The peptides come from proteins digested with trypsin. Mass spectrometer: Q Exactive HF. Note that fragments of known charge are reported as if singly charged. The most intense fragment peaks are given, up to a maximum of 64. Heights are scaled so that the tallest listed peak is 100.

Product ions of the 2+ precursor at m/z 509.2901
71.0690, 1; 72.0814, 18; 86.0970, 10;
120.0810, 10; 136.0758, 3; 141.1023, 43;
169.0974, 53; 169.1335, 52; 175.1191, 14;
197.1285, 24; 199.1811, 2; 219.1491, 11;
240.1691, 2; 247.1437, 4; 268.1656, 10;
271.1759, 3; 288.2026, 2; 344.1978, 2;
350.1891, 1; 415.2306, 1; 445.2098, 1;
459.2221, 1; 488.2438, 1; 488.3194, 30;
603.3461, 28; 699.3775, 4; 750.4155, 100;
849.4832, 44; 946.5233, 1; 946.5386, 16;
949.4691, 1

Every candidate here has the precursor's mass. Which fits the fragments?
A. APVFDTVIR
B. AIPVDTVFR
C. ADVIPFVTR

Answer A: APVFDTVIR.

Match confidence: 99%
Peak labels: immonium V at 72.0814, immonium L/I at 86.0970, immonium F at 120.0810, a2 at 141.1023, b2 at 169.0974, int. PV-28 at 169.1335, y1 at 175.1191, int. PV at 197.1285, int. VF-28 at 219.1491, a3 at 240.1691, int. VF at 247.1437, b3 at 268.1656, y2-17 at 271.1759, y2 at 288.2026, int. PVF at 344.1978, b4 at 415.2306, int. PVFD at 459.2221, y4 at 488.3194, y5 at 603.3461, y6 at 750.4155, y7 at 849.4832, y8 at 946.5386